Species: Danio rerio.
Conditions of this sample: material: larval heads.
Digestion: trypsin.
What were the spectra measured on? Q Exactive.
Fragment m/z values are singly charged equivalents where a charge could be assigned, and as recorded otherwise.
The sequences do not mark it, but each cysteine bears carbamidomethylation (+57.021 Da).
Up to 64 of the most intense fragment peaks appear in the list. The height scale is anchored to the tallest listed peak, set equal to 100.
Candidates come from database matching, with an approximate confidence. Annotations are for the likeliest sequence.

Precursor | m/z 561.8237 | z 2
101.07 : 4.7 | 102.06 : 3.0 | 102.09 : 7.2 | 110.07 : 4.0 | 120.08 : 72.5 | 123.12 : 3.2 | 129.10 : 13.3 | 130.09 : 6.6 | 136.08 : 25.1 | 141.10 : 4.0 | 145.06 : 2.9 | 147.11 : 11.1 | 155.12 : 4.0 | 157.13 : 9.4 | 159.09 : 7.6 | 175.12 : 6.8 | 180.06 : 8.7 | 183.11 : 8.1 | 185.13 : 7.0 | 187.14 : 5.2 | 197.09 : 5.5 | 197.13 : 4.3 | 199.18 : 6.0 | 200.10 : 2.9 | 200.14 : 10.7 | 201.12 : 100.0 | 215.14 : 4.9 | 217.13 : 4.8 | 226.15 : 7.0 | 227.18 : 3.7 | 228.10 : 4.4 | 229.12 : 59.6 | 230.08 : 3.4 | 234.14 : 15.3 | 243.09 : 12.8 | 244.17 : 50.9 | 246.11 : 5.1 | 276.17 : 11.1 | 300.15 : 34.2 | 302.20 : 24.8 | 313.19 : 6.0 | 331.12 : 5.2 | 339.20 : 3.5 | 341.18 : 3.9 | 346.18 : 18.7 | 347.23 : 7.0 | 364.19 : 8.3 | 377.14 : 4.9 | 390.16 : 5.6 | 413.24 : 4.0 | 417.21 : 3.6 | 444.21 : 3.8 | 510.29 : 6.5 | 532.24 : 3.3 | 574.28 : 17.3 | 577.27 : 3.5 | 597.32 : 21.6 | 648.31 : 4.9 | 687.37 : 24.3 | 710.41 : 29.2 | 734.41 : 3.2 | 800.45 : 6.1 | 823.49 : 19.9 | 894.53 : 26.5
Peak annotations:
| m/z | ion |
|---|---|
| 147.11 | y1 |
| 234.14 | y2 |
| 347.23 | y3 |
| 510.29 | y4 |
| 597.32 | y5 |
| 710.41 | y6 |
| 823.49 | y7 |
| 894.53 | y8 |
| 229.12 | b2 |
| 300.15 | b3 |
| 413.24 | b4 |
| 129.10 | y1-H2O |
| 130.09 | y1-NH3 |
| 201.12 | a2 |
| 157.13 | int(LA-CO) |
| 185.13 | int(LA) |
| 199.18 | int(LL-CO) |
| 227.18 | int(LL) |
| 364.19 | int(LSY) |
| 136.08 | imm Y |
ID: DLALLSYISK
Match probability: 0.99
Elemental formula: C52H87N11O16 | Calculated monoisotopic mass: 1121.6332 Da | Precursor mass error: -0.3 ppm | Explained intensity: 50% | Protein's organism: Danio rerio | Order taken from the database: D1-L2